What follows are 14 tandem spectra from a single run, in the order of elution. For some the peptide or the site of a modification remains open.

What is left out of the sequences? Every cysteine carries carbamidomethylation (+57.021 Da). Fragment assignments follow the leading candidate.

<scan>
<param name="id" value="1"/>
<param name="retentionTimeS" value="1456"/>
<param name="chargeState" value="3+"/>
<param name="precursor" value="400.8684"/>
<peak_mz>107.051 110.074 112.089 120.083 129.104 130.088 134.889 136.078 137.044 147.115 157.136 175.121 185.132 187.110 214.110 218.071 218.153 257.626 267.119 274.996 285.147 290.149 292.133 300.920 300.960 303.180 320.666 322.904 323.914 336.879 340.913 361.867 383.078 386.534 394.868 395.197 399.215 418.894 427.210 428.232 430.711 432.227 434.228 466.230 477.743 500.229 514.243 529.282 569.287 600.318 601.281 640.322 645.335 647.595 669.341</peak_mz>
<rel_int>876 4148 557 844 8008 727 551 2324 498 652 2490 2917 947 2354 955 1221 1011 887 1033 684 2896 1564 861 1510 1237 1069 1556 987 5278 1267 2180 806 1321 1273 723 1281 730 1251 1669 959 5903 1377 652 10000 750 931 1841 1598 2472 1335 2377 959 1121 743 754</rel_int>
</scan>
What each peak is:
175.121,y1 +R
290.149,y2 +D
427.210,y3 +H
214.110,y3 2+
514.243,y4 +S
257.626,y4 2+
601.281,y5 +S
428.232,b3 +(+43.01)-IRD
529.282,b4 +T
600.318,b5 +A
292.133,y5-H2O 2+
669.341,b6-H2O
129.104,a1
394.868,precursor-H2O 3+
395.197,precursor-NH3 3+
110.074,H immonium
112.089,R-NH3 immonium
Interpretation: (+43.01)-IRDTASSHDR, probability 0.80; or anything else, probability 0.20
Precursor neutral mass: 1199.583 Da

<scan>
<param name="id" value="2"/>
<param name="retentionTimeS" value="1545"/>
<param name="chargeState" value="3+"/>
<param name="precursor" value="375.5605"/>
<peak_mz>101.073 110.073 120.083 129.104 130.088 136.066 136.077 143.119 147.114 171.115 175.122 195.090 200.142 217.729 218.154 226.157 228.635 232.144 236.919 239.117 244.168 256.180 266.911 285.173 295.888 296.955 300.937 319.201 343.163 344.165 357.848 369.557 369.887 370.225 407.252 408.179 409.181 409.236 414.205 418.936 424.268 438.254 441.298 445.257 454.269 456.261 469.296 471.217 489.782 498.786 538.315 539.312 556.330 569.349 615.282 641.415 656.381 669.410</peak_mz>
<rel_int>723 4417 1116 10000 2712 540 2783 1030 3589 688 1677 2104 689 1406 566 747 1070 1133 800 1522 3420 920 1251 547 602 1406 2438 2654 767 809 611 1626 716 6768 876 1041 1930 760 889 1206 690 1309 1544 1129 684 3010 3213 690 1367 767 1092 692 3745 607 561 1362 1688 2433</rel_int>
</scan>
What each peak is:
147.114,y1 +K
218.154,y2 +A
319.201,y3 +T
456.261,y4 +H
228.635,y4 2+
569.349,y5 +I
285.173,y5 2+
656.381,y6 +S
256.180,b2 +RV
370.225,b3 +N
469.296,b4 +V
556.330,b5 +S
669.410,b6 +I
454.269,b8 2+ +HT
489.782,b9 2+ +A
129.104,y1-H2O
130.088,y1-NH3
200.142,y2-H2O
438.254,y4-H2O
538.315,b5-H2O
445.257,b8-H2O 2+
441.298,a4
641.415,a6
369.557,precursor-H2O 3+
369.887,precursor-NH3 3+
239.117,int(HT)
110.073,H immonium
Interpretation: RVNVSIHTAK, probability 0.99
Taxon: Brochothrix thermosphacta; Precursor neutral mass: 1123.660 Da

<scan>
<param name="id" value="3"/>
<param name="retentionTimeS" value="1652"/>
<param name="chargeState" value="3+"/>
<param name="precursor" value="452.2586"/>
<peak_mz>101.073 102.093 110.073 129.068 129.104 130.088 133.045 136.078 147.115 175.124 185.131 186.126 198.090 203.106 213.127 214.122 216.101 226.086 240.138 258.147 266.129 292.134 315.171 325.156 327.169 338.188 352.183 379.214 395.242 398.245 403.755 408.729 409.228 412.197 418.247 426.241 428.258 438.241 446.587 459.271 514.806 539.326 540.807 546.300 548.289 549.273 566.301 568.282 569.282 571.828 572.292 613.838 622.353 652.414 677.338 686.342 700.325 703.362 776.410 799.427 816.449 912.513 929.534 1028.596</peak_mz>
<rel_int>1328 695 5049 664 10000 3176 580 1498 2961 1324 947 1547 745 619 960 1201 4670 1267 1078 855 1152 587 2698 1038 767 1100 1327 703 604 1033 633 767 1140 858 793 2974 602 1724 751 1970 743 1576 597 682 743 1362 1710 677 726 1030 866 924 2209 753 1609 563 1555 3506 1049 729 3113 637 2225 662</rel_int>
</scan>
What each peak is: no ion series assigned
Interpretation: unknown
Precursor neutral mass: 1353.754 Da

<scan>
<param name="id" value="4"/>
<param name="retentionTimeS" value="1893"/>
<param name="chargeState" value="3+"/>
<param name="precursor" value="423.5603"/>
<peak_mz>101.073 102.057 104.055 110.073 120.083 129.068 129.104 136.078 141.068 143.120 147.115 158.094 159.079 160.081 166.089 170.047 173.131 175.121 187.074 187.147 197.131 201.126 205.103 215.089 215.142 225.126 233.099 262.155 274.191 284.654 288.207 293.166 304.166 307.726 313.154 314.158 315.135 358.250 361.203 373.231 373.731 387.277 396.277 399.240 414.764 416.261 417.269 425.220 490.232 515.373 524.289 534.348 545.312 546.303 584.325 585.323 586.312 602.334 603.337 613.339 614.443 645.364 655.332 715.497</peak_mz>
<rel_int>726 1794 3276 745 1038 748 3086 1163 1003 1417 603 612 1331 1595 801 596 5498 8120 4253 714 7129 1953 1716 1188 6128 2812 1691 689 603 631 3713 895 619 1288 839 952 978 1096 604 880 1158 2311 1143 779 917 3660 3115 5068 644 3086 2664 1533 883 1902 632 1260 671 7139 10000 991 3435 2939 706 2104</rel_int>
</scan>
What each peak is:
175.121,y1 +R
262.155,y2 +S
425.220,y3 +Y
524.289,y4 +V
655.332,y5 +M
613.339,b6
158.094,y1-NH3
143.120,a2
101.073,Q immonium
102.057,E immonium
104.055,M immonium
136.078,Y immonium
Interpretation: GIKGEQMVYSR via the M+1 peak, probability 0.99
Precursor neutral mass: 1267.659 Da (M+1 peak)

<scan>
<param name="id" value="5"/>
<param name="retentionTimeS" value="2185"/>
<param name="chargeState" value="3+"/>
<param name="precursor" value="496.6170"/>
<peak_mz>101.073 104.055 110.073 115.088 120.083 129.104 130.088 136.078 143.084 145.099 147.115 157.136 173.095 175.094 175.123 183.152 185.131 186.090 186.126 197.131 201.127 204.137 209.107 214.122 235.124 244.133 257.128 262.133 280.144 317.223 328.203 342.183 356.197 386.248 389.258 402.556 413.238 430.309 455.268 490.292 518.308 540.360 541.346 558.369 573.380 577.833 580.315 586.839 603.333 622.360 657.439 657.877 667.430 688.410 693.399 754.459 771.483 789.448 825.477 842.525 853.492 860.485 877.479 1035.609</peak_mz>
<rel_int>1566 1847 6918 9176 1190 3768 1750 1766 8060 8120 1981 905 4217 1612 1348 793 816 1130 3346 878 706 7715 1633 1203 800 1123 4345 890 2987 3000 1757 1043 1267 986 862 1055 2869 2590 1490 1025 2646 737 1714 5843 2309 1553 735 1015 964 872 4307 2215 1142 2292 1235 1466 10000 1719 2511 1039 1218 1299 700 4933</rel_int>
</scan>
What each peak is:
175.123,y1 +R
389.258,y3 +TL
573.380,y5 +AL
688.410,y6 +D
825.477,y7 +H
413.238,y7 2+
1035.609,y9 +PI
518.308,y9 2+
586.839,y10 2+ +H
622.360,y11 2+ +A
657.877,y12 2+ +A
693.399,y13 2+ +A
173.095,b2 +TA
244.133,b3 +A
186.126,y3-H2O 2+
577.833,y10-H2O 2+
145.099,a2
214.122,int(AAA)
280.144,int(AAH)
110.073,H immonium
Interpretation: TAAAHPIHDALTLR via the M+1 peak, probability 0.99
Precursor neutral mass: 1486.829 Da (M+1 peak)

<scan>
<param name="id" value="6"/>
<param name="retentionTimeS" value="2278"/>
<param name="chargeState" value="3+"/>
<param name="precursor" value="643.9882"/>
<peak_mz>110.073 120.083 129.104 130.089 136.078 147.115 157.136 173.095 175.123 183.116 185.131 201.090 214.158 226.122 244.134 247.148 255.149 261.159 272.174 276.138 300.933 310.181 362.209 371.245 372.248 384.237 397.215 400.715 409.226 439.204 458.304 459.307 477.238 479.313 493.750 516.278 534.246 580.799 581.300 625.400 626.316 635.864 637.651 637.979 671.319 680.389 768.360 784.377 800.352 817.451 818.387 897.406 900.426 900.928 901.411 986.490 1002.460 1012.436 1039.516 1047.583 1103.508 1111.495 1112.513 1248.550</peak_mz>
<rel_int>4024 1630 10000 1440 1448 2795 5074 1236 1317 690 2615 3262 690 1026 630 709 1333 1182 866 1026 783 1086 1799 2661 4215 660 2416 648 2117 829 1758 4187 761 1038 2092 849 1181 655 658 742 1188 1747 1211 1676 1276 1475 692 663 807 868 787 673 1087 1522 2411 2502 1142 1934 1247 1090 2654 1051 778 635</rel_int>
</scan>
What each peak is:
147.115,y1 +K
261.159,y2 +N
362.209,y3 +T
477.238,y4 +D
768.360,y6 +YQ
897.406,y7 +E
1012.436,y8 +D
1111.495,y9 +V
1248.550,y10 +H
900.426,y14 2+
680.389,b5
817.451,b6 +H
409.226,b6 2+
516.278,b8 2+ +VD
580.799,b9 2+ +E
129.104,y1-H2O
130.089,y1-NH3
244.134,y2-NH3
173.095,y3-NH3 2+
818.387,y13-NH3 2+
400.715,b6-NH3 2+
637.651,precursor-NH3 3+
439.204,int(FQY)
110.073,H immonium
120.083,F immonium
136.078,Y immonium
581.300,b9 2+ M+1
900.928,y14 2+ M+1
Interpretation: KFQYIHVDEYQDTNK via the M+2 peak, probability 0.99
Taxon: Brochothrix thermosphacta; Precursor neutral mass: 1928.943 Da (M+2 peak)

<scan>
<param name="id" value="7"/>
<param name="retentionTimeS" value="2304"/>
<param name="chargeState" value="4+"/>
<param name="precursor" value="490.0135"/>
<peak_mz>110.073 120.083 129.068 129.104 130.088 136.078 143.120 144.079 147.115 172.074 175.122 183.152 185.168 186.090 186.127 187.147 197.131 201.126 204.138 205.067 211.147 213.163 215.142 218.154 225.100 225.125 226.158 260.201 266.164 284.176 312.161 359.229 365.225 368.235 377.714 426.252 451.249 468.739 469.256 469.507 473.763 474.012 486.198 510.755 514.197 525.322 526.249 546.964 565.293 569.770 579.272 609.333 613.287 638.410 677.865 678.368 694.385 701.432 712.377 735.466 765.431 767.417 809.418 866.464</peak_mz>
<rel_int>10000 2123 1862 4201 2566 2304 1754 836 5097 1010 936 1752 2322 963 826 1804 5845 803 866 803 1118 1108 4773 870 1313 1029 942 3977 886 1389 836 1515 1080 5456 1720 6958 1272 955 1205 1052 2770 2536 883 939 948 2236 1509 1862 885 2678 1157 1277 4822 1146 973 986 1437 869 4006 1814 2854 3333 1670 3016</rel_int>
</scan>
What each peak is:
147.115,y1 +K
284.176,y2 +H
525.322,y4 +IQ
638.410,y5 +L
735.466,y6 +P
368.235,y6 2+
609.333,y10 2+
677.865,y11 2+ +H
546.964,y14 3+ +GQV
205.067,b2 +M(+15.99)G
129.104,y1-H2O
130.088,y1-NH3
266.164,y2-H2O
473.763,precursor-CH4SO 4+
110.073,H immonium
474.012,precursor-CH4SO 4+ M+1
678.368,y11 2+ M+1
Interpretation: M(+15.99)GIGQVHVMDHPLIQHK via the M+1 peak, probability 0.98
Taxon: Brochothrix thermosphacta; Precursor neutral mass: 1956.025 Da (M+1 peak)

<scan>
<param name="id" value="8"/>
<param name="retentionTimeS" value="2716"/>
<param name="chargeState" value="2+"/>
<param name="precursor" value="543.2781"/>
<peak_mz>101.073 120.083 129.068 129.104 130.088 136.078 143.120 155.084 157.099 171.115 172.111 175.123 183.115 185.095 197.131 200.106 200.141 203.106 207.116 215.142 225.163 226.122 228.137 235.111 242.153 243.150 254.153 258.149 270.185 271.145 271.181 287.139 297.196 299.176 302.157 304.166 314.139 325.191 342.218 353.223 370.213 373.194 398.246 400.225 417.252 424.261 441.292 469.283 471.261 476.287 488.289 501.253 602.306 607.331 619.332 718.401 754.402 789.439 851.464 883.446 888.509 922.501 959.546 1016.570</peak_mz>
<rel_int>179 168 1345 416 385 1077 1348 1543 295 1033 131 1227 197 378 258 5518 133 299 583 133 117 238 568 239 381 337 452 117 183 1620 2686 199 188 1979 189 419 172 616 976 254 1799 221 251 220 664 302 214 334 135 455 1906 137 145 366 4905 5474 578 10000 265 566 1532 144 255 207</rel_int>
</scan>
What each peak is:
175.123,y1 +R
476.287,y4 +SLT
607.331,y5 +M
304.166,y5 2+
754.402,y6 +F
883.446,y7 +E
203.106,b2 +TT
185.095,b2-H2O
314.139,b3-H2O
120.083,F immonium
Interpretation: TTEFMSLTR, probability 0.75; or anything else, probability 0.25
Precursor neutral mass: 1084.542 Da

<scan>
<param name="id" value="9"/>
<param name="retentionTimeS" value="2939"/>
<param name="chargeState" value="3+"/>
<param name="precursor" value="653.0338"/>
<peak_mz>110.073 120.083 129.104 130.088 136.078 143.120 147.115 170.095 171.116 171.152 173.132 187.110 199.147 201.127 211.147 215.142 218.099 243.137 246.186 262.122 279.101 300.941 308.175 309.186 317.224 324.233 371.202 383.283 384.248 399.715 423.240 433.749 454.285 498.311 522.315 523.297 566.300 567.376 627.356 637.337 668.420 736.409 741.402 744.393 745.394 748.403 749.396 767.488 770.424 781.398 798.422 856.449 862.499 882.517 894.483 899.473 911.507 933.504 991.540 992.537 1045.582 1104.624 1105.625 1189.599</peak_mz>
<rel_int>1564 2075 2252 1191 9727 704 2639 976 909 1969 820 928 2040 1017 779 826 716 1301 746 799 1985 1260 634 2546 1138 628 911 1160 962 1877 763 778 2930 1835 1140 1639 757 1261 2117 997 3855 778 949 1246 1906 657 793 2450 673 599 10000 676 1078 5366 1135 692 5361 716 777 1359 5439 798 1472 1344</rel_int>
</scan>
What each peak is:
147.115,y1 +K
246.186,y2 +V
317.224,y3 +A
454.285,y4 +H
668.420,y6 +TI
767.488,y7 +V
384.248,y7 2+
882.517,y8 +D
1045.582,y9 +Y
523.297,y9 2+
383.283,b3 +RIL
498.311,b4 +D
627.356,b5 +E
741.402,b6 +N
371.202,b6 2+
798.422,b7 +G
399.715,b7 2+
911.507,b8 +L
1189.599,b10 +YD
129.104,y1-H2O
130.088,y1-NH3
781.398,b7-NH3
894.483,b8-NH3
770.424,a7
143.120,int(GL-CO)
171.116,int(GL)
173.132,int(VT-CO)
201.127,int(VT)
215.142,int(TI)
279.101,int(YD)
308.175,int(HAV)
423.240,int(TIHA)
110.073,H immonium
136.078,Y immonium
Interpretation: RILDENGLYDVTIHAVK via the M+1 peak, probability 0.99
Precursor neutral mass: 1956.080 Da (M+1 peak)

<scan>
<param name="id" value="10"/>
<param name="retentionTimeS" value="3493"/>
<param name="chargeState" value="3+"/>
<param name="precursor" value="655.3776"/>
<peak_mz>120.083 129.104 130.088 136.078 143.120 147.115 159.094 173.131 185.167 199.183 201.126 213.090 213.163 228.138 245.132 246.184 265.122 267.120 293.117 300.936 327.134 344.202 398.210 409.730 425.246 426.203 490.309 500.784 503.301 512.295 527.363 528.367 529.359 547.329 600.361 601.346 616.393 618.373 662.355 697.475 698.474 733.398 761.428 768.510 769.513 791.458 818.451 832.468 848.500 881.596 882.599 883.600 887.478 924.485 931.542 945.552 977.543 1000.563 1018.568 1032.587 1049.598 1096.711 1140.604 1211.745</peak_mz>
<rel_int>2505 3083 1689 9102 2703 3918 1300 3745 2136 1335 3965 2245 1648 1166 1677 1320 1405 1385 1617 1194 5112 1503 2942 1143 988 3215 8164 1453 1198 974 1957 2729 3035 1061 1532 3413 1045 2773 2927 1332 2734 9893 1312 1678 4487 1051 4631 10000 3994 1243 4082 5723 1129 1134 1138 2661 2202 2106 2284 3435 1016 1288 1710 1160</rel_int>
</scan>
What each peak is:
147.115,y1 +K
246.184,y2 +V
490.309,y4 +PF
618.373,y5 +Q
733.398,y6 +D
832.468,y7 +V
945.552,y8 +L
1032.587,y9 +S
228.138,b2 +LN
503.301,b4 +KF
616.393,b5 +L
818.451,b7 +SD
409.730,b7 2+
931.542,b8 +I
1018.568,b9 +S
129.104,y1-H2O
130.088,y1-NH3
601.346,y5-NH3
1000.563,b9-H2O
500.784,b9-H2O 2+
344.202,int(PFV)
120.083,F immonium
Interpretation: LNKFLSDISLVDQPFVK via the M+1 peak, probability 0.99
Taxon: Brochothrix thermosphacta; Precursor neutral mass: 1963.111 Da (M+1 peak)

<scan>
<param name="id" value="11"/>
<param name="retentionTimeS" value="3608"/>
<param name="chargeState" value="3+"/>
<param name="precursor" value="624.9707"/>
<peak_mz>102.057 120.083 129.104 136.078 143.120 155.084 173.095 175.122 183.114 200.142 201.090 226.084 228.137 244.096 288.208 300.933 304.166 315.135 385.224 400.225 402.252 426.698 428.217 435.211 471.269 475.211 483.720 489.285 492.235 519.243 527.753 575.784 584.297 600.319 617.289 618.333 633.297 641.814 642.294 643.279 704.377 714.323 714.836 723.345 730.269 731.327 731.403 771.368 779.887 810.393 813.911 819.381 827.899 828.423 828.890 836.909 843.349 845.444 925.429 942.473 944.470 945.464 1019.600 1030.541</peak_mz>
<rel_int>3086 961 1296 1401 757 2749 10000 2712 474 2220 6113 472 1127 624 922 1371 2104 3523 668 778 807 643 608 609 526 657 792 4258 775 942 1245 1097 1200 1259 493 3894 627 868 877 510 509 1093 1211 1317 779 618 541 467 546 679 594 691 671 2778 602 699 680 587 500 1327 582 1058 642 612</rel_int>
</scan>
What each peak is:
175.122,y1 +R
288.208,y2 +L
402.252,y3 +N
489.285,y4 +S
642.294,y5 +E(+23.96)
435.211,y7 2+ +NL
492.235,y8 2+ +N
527.753,y9 2+ +A
584.297,y10 2+ +I
641.814,y11 2+ +D
723.345,y12 2+ +Y
779.887,y13 2+ +L
836.909,y14 2+ +N
201.090,b2 +AE
315.135,b3 +N
428.217,b4 +L
385.224,y3-NH3
471.269,y4-H2O
426.698,y7-NH3 2+
483.720,y8-NH3 2+
519.243,y9-NH3 2+
575.784,y10-NH3 2+
633.297,y11-NH3 2+
714.836,y12-NH3 2+
771.368,y13-NH3 2+
827.899,y14-H2O 2+
173.095,a2
400.225,a4
200.142,int(NL-CO)
226.084,int(EN-H2O)
228.137,int(NL)
244.096,int(EN)
102.057,E immonium
136.078,Y immonium
Interpretation: AENLYDIANNLESNLR + an aluminium ion in place of three protons (+23.958 Da) (site open), probability 0.90
Taxon: Brochothrix thermosphacta; Precursor neutral mass: 1871.890 Da

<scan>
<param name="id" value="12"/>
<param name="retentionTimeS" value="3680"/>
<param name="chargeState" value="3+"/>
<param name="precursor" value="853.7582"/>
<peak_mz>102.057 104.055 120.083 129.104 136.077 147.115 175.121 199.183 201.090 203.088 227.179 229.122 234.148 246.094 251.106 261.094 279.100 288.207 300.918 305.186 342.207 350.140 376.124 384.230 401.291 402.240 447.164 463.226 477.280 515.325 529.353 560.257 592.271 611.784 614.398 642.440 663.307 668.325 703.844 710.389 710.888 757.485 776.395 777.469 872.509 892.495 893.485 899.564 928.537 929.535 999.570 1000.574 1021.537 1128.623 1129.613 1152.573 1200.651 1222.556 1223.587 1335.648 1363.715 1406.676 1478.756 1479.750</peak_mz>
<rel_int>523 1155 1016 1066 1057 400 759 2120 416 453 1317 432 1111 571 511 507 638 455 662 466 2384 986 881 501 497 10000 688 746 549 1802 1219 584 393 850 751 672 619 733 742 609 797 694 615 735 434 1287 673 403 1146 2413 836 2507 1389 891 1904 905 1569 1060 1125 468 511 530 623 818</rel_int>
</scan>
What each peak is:
147.115,y1 +K
234.148,y2 +S
305.186,y3 +A
402.240,y4 +P
515.325,y5 +I
614.398,y6 +V
777.469,y7 +Y
892.495,y8 +D
1021.537,y9 +E
1152.573,y10 +M
246.094,b2 +MN
560.257,b5 +NSL
1222.556,b10
611.784,b10 2+
1335.648,b11 +L
668.325,b11 2+
1406.676,b12 +A
703.844,b12 2+
129.104,y1-H2O
384.230,y4-H2O
203.088,int(AM)
251.106,int(DY-CO)
261.094,int(ME)
279.100,int(DY)
376.124,int(MED)
447.164,int(AMED)
102.057,E immonium
104.055,M immonium
120.083,F immonium
136.077,Y immonium
Interpretation: MNNSLKEEFELAMEDYVIPASK via the M+1 peak, probability 0.99
Taxon: Brochothrix thermosphacta; Precursor neutral mass: 2558.253 Da (M+1 peak)

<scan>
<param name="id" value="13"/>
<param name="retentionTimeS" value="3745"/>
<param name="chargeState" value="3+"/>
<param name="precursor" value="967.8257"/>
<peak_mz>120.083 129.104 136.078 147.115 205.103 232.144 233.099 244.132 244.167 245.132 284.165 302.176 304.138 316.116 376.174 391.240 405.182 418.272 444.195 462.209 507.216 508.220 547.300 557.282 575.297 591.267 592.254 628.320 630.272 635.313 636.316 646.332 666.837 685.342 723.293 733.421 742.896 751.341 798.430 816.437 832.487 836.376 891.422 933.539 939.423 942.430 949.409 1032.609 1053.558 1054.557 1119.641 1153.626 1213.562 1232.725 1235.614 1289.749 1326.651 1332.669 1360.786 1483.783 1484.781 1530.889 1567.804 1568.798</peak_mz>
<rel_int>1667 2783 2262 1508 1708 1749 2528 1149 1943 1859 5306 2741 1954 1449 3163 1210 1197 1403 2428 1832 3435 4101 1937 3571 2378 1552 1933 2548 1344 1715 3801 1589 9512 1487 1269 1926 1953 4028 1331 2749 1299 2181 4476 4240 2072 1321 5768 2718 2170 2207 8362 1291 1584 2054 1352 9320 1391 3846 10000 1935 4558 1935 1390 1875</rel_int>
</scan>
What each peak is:
147.115,y1 +K
244.167,y2 +P
391.240,y3 +F
1235.614,y11
1332.669,y12 +P
666.837,y12 2+
316.116,b3 +ADE
1213.562,b11
1326.651,b12 +L
1567.804,b14 +LQ
129.104,y1-H2O
1053.558,y19-NH3 2+
120.083,F immonium
136.078,Y immonium
1568.798,b14 M+1
Interpretation: ADELYANHLGELLQPPFAEDVADFPK via the M+2 peak, probability 0.90
Taxon: Brochothrix thermosphacta; Precursor neutral mass: 2900.455 Da (M+2 peak)

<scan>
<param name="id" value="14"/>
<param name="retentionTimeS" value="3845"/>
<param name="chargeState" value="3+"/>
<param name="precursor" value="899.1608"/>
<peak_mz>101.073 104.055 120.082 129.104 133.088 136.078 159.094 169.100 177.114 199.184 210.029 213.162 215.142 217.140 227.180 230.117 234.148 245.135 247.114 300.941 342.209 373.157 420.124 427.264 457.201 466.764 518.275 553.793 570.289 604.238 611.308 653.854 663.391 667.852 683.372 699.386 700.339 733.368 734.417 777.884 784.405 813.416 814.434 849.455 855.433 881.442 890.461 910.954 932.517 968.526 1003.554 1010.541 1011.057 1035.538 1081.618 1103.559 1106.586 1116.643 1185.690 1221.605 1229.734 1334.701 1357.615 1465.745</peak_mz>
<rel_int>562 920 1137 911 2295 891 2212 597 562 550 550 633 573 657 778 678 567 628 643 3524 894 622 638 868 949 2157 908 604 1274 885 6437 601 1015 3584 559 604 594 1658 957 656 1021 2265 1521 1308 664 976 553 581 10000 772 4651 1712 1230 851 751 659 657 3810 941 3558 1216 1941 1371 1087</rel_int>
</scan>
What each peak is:
234.148,y2 +SK
932.517,y9
466.764,y9 2+
1003.554,y10 +A
1116.643,y11 +I
1229.734,y12 +I
663.391,b6
734.417,b7 +A
849.455,b8 +D
1035.538,b9 +W
518.275,b9 2+
1106.586,b10 +A
553.793,b10 2+
1221.605,b11 +D
611.308,b11 2+
1334.701,b12 +L
667.852,b12 2+
1465.745,b13 +M
733.368,b13 2+
129.104,y1-H2O
169.100,int(AP)
199.184,int(II-CO)
215.142,int(TI)
217.140,int(LM-CO)
227.180,int(II)
245.135,int(LM)
342.209,int(IEV)
373.157,int(ADW)
104.055,M immonium
159.094,W immonium
Interpretation: IAHIEVADWADLMIIAPTTANTISK via the M+1 peak, probability 0.99
Taxon: Brochothrix thermosphacta; Precursor neutral mass: 2694.461 Da (M+1 peak)

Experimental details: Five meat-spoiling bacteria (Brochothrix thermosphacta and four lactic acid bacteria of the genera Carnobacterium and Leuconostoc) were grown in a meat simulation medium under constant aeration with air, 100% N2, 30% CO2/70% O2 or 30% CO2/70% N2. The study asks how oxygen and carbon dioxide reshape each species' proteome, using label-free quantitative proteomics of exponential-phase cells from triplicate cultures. Recorded for this sample: material: bacterial cells; medium: meat simulation medium; time: exponential growth phase. The digest was prepared with trypsin. Which instrument and fragmentation? Q Exactive HF-X and HCD.